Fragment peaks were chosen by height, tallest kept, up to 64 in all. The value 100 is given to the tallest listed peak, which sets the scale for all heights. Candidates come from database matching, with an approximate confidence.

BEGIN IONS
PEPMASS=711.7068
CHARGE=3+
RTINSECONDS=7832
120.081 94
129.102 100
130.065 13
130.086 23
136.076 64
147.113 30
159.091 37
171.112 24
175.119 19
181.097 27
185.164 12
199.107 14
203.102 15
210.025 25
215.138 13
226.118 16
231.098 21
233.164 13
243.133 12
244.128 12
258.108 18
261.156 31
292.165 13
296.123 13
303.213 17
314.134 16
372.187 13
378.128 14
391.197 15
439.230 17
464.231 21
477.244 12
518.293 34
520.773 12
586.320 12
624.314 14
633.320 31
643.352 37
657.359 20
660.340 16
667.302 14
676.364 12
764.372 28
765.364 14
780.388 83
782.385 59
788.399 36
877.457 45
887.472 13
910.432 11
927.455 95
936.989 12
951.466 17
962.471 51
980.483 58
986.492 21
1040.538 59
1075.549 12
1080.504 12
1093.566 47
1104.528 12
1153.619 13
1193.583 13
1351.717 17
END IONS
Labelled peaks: none made
First choice: none found

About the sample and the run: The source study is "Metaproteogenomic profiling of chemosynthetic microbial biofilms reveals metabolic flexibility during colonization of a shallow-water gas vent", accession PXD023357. Proteins extracted in Laemmli buffer with DTT, sonication, 95 °C, then urea; SDS-PAGE in-gel tryptic digest; label-free nanoLC-MS/MS on C18 with Q Exactive HF, data-dependent top-20 HCD; X!Tandem search against metagenomes. Sample conditions: organism: microbial mat metagenome (Epsilon- and Gammaproteobacteria); material: filamentous microbial biofilm; setting: shallow-water marine gas vent, about 3 m depth; extract: total protein, Laemmli buffer and urea, in-gel trypsin digest; method: label-free nanoLC-MS/MS, C18, Q Exactive HF, data-dependent acquisition. Enzyme used for proteolysis: trypsin.